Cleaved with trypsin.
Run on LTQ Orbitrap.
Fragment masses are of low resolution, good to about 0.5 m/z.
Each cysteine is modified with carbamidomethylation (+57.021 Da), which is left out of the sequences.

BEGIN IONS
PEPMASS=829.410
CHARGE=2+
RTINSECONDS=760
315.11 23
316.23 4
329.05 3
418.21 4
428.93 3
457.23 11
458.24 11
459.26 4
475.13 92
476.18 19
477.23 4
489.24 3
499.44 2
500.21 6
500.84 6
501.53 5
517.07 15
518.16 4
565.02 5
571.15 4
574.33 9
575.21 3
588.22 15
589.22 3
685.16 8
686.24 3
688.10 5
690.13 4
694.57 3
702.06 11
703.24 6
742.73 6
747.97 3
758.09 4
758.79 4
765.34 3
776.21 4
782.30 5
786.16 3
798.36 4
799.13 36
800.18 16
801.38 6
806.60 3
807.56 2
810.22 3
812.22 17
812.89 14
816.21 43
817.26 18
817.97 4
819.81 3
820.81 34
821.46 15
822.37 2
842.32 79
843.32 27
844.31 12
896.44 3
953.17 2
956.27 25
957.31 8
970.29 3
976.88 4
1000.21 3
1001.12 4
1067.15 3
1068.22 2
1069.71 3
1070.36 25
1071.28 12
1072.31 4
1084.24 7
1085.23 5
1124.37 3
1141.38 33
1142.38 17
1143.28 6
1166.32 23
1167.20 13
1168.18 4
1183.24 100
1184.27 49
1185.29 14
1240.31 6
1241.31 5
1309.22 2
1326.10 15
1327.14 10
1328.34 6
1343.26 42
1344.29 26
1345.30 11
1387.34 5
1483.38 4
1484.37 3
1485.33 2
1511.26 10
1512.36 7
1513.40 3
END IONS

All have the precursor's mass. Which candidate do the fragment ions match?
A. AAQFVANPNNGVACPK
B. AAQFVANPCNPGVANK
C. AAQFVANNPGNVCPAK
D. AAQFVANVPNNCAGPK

C fits best. Matched b and y fragment ions: 18 for A, 14 for B, 23 for C and 15 for D.

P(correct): 99%
Peak assignments:
* 315.11 = y3 +PAK
* 475.13 = y4 +C
* 574.33 = y5 +V
* 688.10 = y6 +N
* 842.32 = y8 +PG
* 956.27 = y9 +N
* 1070.36 = y10 +N
* 1141.38 = y11 +A
* 418.21 = b4
* 517.07 = b5 +V
* 588.22 = b6 +A
* 702.06 = b7 +N
* 816.21 = b8 +N
* 970.29 = b10 +PG
* 1183.24 = b12 +NV
* 1124.37 = y11-NH3
* 500.21 = b5-NH3
* 685.16 = b7-NH3
* 799.13 = b8-NH3
* 1166.32 = b12-NH3
* 476.18 = y4 iso1
* 518.16 = b5 iso1
* 575.21 = y5 iso1
* 589.22 = b6 iso1
* 686.24 = b7-NH3 iso1
* 703.24 = b7 iso1
* 800.18 = b8-NH3 iso1
* 817.26 = b8 iso1
* 843.32 = y8 iso1
* 957.31 = y9 iso1
* 1071.28 = y10 iso1
* 1142.38 = y11 iso1
* 1167.20 = b12-NH3 iso1
* 1184.27 = b12 iso1